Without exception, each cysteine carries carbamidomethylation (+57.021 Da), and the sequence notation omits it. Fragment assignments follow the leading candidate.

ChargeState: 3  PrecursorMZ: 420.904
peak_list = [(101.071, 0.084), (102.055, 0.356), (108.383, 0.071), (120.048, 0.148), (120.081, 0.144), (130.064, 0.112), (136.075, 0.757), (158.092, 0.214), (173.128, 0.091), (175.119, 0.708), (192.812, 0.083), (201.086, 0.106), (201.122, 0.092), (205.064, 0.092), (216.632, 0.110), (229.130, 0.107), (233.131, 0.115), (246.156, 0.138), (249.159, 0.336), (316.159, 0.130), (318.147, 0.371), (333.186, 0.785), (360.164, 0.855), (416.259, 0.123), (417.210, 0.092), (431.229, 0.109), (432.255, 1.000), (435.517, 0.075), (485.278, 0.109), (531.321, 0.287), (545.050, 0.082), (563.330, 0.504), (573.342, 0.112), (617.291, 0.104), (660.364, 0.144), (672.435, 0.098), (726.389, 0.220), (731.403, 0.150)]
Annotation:
* 102.055 = E immonium
* 158.092 = y1-NH3
* 175.119 = y1
* 201.086 = int. AE
* 205.064 = int. GM(ox)
* 216.632 = y4^2
* 229.130 = y2-NH3
* 246.156 = y2
* 316.159 = y3-NH3
* 318.147 = b3
* 333.186 = y3
* 431.229 = b4
* 432.255 = y4
* 531.321 = y5
* 660.364 = y6
* 731.403 = y7
Suggested sequence: LGM(ox)IVAEVVSAR
Confidence in the match: almost certain
Alternative assignments: none close
Modified residues: oxidation on M3; Molecular formula: C54H97N15O17S; Calculated mass: 1259.6908 Da; Intensity explained: 52%; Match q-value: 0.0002; Stretches of unproven order: L1-M3

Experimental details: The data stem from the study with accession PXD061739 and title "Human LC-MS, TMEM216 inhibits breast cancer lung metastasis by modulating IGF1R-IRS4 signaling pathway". Organism: Homo sapiens. Sample details: strain: 293FT; material: cells; genotype: Flag-TMEM216 expression; treatment: Flag pull-down, bait TMEM216; extract: anti-Flag affinity eluate, SDS-PAGE gel band. Enzymatic digestion was performed using trypsin. Fragmentation by HCD; spectra measured on Q Exactive.